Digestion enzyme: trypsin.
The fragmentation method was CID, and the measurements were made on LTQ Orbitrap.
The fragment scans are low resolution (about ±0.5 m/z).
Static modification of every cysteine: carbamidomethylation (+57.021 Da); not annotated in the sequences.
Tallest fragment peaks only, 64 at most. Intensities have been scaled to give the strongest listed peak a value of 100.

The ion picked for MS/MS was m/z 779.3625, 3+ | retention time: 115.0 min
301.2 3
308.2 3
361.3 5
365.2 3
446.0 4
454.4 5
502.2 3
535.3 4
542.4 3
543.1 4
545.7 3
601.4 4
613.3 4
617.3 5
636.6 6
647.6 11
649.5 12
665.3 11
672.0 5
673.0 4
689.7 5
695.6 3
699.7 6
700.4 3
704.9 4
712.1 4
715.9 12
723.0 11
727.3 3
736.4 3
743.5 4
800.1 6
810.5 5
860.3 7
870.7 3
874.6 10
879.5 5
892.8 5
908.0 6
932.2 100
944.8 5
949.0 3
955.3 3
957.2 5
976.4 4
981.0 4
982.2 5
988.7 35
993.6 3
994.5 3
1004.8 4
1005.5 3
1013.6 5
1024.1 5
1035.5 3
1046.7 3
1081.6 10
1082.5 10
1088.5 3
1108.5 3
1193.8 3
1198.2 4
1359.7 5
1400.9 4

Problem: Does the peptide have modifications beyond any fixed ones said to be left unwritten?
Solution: No reportable modification.

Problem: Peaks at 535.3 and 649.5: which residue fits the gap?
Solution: The difference is 114.2, which corresponds to asparagine (N), residue mass 114.0.

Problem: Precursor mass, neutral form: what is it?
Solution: The value is 2335.066 Da, the product of (m/z − 1.00728) and 3.

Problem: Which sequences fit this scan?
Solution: SSDAIDQINVHYGGVMNLCSR, 0.99

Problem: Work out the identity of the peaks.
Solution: 361.3 -> b4 | 535.3 -> y4 | 647.6 -> y11++ | 649.5 -> y5 | 810.5 -> y14++ | 874.6 -> y15++ | 879.5 -> y7 | 932.2 -> y16++ | 976.4 -> y9-NH3 | 988.7 -> y17++ | 993.6 -> y9 | 1024.1 -> y18++ | 1081.6 -> y19++ or b20++